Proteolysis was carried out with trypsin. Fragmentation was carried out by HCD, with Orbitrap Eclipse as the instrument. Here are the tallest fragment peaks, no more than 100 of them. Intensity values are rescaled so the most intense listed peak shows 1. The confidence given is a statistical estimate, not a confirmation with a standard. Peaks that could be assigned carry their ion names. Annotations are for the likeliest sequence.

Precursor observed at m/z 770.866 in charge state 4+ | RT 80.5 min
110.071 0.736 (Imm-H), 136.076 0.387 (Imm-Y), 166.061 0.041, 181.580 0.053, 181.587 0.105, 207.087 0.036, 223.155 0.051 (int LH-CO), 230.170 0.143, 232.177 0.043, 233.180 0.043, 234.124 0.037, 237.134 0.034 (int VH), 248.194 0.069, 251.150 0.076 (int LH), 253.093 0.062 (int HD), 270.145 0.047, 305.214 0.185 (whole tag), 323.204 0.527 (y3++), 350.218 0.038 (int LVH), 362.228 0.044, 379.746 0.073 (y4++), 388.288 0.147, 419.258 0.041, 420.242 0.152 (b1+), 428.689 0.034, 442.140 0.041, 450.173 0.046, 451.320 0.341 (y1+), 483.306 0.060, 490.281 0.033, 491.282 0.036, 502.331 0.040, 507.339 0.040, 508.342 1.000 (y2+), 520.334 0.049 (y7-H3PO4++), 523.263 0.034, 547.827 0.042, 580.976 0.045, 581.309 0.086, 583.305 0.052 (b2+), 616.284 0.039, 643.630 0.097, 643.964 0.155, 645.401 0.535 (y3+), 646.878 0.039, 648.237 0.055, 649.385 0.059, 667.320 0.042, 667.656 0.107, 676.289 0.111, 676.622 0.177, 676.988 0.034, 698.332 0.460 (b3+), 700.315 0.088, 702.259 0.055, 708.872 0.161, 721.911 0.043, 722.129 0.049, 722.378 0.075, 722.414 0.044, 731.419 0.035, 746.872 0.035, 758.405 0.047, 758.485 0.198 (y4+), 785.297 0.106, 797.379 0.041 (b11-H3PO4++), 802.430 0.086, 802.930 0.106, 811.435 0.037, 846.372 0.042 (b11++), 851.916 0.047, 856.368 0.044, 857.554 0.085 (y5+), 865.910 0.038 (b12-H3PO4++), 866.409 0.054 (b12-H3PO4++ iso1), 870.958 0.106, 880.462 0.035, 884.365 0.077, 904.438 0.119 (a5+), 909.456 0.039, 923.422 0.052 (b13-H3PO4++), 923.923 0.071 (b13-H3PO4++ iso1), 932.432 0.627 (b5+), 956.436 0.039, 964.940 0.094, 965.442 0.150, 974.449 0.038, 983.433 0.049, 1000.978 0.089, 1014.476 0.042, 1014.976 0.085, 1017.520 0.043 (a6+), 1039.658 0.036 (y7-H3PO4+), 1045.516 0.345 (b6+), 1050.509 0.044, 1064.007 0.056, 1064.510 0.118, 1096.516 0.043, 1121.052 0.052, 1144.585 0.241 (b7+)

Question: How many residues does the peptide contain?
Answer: 20 amino acid residues.

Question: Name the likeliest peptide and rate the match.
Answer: (+304.21)-DYDAYLVHS(+79.97)NEHDT(+79.97)VVLHGK(+304.21) (confidence 99%)